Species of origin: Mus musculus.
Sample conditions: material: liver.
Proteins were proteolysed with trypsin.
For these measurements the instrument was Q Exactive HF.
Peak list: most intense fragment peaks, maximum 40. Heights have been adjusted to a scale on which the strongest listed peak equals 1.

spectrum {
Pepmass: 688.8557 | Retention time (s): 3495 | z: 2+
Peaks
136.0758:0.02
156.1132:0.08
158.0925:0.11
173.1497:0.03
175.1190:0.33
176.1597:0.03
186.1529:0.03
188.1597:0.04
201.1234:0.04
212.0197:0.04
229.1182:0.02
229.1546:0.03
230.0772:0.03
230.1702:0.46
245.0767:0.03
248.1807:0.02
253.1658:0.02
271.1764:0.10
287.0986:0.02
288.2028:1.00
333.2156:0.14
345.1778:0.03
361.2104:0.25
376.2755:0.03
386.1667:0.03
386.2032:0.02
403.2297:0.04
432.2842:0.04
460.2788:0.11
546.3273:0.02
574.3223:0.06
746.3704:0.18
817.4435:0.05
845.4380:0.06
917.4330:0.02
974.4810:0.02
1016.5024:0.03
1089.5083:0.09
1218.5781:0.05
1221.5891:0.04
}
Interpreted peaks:
y(1) 175.1190
y(2) 288.2028
y(3) 403.2297
y(8) 917.4330
y(9) 1016.5024
b(1) 361.2104
b(2) 460.2788
b(3) 574.3223
b(5) 746.3704
b(6) 845.4380
b(7) 974.4810
b(8) 1089.5083
y(1)-NH3 158.0925
y(2)-NH3 271.1764
y(3)-NH3 386.2032
a(1) 333.2156
a(2) 432.2842
a(3) 546.3273
a(6) 817.4435
internal VE-CO 201.1234
internal VE 229.1182
internal ND 230.0772
internal ED 245.0767
internal NDG 287.0986
internal VNDG 386.1667
tag ion 230.1702
Sequences that fit: {"[TMT6plex]-MVNDGVEDLR": "very strong, 99%"}
Chemical formula: C54[13C]4H98N15[15N]O20S
Mass error: -0.0 ppm
Explained intensity: 87%
Cleavages seen: 8 of 9
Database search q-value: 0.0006
Order not shown by the fragments: D4-G5